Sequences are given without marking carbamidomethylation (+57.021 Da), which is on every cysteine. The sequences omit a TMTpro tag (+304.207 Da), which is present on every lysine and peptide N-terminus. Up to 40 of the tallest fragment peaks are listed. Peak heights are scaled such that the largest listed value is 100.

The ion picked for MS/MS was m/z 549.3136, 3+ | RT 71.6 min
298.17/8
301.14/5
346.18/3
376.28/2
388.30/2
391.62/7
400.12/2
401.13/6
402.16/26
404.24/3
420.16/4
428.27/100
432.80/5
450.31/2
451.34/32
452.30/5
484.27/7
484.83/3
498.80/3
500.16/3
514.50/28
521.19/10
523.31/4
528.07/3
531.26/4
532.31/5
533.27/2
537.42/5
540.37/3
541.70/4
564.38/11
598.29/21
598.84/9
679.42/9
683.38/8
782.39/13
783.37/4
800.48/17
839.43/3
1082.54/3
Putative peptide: AFCVGQDLK, probability 99%
Mods: only the fixed ones
Elemental formula: C61[13C]14H122N14[15N]4O20S
Theoretical neutral mass: 1644.9155 Da
Explained intensity: 37%
Cleavages seen: 8 of 8
Measured neutral mass: 1644.919 Da
Residues the ladder does not order: none
What each peak is:
376.28 → b1
391.62 → b4^2
404.24 → y4^2
420.16 → b5^2
432.80 → y5^2
451.34 → y1
452.30 → y1+i
484.27 → b6^2
523.31 → b2
541.70 → b7^2
564.38 → y2
598.29 → b8^2
679.42 → y3
683.38 → b3
782.39 → b4
783.37 → b4+i
839.43 → b5
1082.54 → b7

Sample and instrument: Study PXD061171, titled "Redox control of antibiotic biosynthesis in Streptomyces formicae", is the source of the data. The biological material was derived from Streptomyces formicae. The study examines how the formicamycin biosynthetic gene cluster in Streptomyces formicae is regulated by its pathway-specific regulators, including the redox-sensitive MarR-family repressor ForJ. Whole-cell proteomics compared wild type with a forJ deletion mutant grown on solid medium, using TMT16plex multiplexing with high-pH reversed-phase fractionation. Sample conditions: material: whole-cell biomass; medium: SFM agar; time: 5 days growth. Protein cleavage by trypsin. Mass spectrometer: Orbitrap Eclipse. Fragmentation method: CID. The fragment scans are low resolution (about ±0.5 m/z).